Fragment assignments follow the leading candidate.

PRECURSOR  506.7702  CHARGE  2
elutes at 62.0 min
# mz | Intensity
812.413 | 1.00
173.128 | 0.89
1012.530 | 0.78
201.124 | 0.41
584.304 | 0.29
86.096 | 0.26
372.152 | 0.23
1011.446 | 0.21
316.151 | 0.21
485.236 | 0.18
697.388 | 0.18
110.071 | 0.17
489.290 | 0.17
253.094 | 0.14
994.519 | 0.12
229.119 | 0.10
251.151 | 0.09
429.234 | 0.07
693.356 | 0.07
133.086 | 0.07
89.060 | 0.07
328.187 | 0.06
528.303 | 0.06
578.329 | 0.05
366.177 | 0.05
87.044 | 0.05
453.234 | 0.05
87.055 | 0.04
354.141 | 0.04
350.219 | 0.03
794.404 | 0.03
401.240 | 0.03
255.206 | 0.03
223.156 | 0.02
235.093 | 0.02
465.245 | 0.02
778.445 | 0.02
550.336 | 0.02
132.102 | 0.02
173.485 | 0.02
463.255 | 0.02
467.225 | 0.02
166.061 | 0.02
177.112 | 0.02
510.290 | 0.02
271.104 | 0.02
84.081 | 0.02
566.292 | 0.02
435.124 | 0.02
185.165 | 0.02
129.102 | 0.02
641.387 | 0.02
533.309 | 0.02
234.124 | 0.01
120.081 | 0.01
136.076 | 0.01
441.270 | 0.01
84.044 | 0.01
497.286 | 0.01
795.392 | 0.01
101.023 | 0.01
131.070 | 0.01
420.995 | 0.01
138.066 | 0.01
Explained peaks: 235.093 is y2, 372.152 is y3, 485.236 is y4, 584.304 is y5, 697.388 is y6, 812.413 is y7, 463.255 is y8(2+), 201.124 is b2, 316.151 is b3, 429.234 is b4, 528.303 is b5, 641.387 is b6, 778.445 is b7, 354.141 is y3-18, 467.225 is y4-18, 566.292 is y5-18, 794.404 is y7-18, 510.290 is b5-18, 173.128 is a2, 401.240 is a4, 1012.530 is precursor, 223.156 is internal LH-28, 229.119 is internal LD, 251.151 is internal LH, 253.094 is internal HD, 328.187 is internal DIV, 350.219 is internal VLH, 366.177 is internal LHD, 441.270 is internal LDIV, 465.245 is internal VLHD, 86.096 is imm(L/I), 110.071 is imm(H)
Possible sequences:
1. SLDIVLHDT	0.99
Elemental formula: C44H73N11O16
Theoretical neutral mass: 1011.5237 Da
Mass error: +2.1 ppm
Share of listed intensity explained: 81%
Bond coverage: 7 of 8
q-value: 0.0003
From protein: Cytochrome c oxidase subunit 1 (MT-CO1, P00395)
Position in protein: 362-370
Neutral mass: 1011.526 Da

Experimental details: Organism: Homo sapiens. The sample: run type: fraction series; strain: SK-N-MC expressing HLA-A*02:01; material: cells; health: Ewing sarcoma; treatment: untreated; extract: HLA class I peptides (bb7.2 immunoprecipitation); fraction: 10. The peptides were not produced by a protease digestion step. Mass spectrometer: Orbitrap Fusion.